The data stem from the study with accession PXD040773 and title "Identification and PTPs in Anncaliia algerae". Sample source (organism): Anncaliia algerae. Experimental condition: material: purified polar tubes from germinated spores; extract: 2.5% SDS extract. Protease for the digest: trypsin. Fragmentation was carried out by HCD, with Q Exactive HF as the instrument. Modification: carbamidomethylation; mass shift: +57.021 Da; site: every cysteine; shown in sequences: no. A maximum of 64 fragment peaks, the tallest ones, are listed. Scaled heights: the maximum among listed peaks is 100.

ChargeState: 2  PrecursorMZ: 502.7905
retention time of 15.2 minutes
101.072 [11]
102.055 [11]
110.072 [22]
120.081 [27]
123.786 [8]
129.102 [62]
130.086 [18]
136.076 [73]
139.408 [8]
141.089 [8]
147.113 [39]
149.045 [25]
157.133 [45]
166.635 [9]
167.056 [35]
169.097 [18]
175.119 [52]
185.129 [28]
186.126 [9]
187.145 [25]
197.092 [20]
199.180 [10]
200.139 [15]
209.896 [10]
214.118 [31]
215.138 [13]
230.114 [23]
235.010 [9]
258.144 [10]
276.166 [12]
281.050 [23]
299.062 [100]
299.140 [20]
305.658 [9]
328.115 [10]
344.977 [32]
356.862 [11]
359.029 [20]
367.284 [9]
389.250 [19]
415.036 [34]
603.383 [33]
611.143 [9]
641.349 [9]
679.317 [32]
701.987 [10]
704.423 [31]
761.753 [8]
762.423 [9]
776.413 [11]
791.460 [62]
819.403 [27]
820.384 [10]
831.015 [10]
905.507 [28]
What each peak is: y7 at 791.460; y1 at 175.119; y5 at 603.383; y6 at 704.423; b2 at 214.118; y8 at 905.507; b2-NH3 at 197.092; y3 at 389.250; y2 at 276.166; a2 at 186.126
Match: VNSTTILTR
Confidence: confident, 99%
Modifications: none
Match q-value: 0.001
Taxon: Anncaliia algerae
Precursor neutral mass: 1003.566 Da
Order not shown by the fragments: T5-I6